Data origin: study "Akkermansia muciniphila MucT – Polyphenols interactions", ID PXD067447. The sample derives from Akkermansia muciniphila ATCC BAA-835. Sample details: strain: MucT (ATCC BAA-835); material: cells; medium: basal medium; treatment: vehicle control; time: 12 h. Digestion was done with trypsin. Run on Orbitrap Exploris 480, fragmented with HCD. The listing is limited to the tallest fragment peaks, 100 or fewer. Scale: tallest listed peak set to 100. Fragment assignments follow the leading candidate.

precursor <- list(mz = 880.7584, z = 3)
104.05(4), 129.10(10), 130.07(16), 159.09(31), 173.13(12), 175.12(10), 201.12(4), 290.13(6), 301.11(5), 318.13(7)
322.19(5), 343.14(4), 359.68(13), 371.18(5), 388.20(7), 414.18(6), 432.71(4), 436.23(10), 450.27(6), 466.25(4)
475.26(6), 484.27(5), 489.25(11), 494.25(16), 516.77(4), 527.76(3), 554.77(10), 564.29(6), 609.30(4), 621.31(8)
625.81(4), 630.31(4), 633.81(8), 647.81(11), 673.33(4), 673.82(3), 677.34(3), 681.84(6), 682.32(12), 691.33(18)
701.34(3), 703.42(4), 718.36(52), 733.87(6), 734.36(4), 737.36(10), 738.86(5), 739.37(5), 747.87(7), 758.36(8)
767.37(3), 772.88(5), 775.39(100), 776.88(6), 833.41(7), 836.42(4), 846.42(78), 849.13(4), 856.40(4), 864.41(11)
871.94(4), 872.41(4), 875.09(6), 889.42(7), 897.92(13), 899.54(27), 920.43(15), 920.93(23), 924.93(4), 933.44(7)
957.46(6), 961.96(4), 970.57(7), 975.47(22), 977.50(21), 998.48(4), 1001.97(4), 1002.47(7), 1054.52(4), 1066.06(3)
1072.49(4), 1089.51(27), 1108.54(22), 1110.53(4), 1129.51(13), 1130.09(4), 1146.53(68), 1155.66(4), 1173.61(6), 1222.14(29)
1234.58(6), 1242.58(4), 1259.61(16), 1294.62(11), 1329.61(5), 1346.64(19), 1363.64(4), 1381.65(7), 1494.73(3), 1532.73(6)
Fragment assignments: y1 +R 175.12 | y2 +F 322.19 | y3 +N 436.23 | y4 +Q 564.29 | y5 +G 621.31 | y6 +P 718.36 | y6++ 359.68 | y7 +G 775.39 | y7++ 388.20 | y8 +A 846.42 | y9 +E 975.47 | y10 +N 1089.51 | y11 +G 1146.53 | y12 +L 1259.61 | y12++ 630.31 | y13 +S 1346.64 | y13++ 673.82 | y14 +W 1532.73 | b4 494.25 | b7 +PC(pam)V 864.41 | b7++ 432.71 | b8 +I 977.50 | b8++ 489.25 | b9 +M 1108.54 | b9++ 554.77 | b10 +W 1294.62 | b10++ 647.81 | b11 +S 1381.65 | b11++ 691.33 | b12 +L 1494.73 | b12++ 747.87 | b14++ +GN 833.41 | b15++ +E 897.92 | b16++ +A 933.44 | b17++ +G 961.96 | y6-NH3 701.34 | y7-NH3 758.36 | y9-H2O 957.46 | y10-NH3 1072.49 | y11-NH3 1129.51 | y12-NH3 1242.58 | y13-NH3 1329.61 | b11-H2O 1363.64 | b11-H2O++ 682.32 | b12-H2O++ 738.86 | b13-H2O++ 767.37 | b15-NH3++ 889.42 | b16-NH3++ 924.93 | b18-NH3++ 1001.97 | a4 466.25 | a7 836.42 | int. SL-CO 173.13 | int. SL 201.12 | int. MW-CO 290.13 | int. GNE 301.11 | int. MW 318.13 | int. PC(pam)V 371.18 | M immonium 104.05 | W immonium 159.09 | b12-H2O++ isotope 739.37 | b18-NH3++ isotope 1002.47
Top candidate: NKNHPC(pam)VIMWSLGNEAGPGQNFR
Reliability: 0.70
Neutral mass: 2639.253 Da